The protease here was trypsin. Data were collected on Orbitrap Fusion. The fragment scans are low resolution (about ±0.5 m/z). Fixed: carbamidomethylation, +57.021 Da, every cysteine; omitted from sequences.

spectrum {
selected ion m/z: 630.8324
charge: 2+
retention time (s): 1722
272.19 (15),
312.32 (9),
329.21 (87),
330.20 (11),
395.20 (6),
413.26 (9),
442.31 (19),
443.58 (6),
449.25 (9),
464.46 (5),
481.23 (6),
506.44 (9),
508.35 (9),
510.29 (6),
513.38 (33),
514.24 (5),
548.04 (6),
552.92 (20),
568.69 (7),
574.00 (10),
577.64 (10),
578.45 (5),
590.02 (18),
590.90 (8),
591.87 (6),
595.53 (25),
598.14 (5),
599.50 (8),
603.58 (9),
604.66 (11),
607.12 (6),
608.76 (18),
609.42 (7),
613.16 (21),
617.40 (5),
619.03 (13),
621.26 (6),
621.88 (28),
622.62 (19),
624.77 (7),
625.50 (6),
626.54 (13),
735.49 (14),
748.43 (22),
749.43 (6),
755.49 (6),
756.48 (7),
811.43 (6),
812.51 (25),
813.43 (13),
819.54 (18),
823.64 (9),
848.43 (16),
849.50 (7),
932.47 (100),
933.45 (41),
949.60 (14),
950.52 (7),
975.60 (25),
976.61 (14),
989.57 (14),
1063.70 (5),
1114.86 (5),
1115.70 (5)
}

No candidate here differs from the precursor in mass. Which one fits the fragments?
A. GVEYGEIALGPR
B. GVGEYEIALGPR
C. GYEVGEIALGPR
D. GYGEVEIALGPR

Which one? A, GVEYGEIALGPR. Counting the matched b and y ions gives 15 for A, 12 for B, 13 for C and 11 for D.

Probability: 99%
Ions assigned: y2 = 272.19, y3 = 329.21, y4 = 442.31, y5 = 513.38, y6 = 626.54, y7 = 755.49, y8 = 812.51, y9 = 975.60, y10²⁺ = 552.92, b4 = 449.25, b7 = 748.43, b8 = 819.54, b9 = 932.47, b10 = 989.57, y3-NH3 = 312.32, y6-NH3 = 609.42, b6-H2O = 617.40, precursor-H2O²⁺ = 621.88, y5 M+1 = 514.24, b7 M+1 = 749.43, y8 M+1 = 813.43, b9 M+1 = 933.45, y9 M+1 = 976.61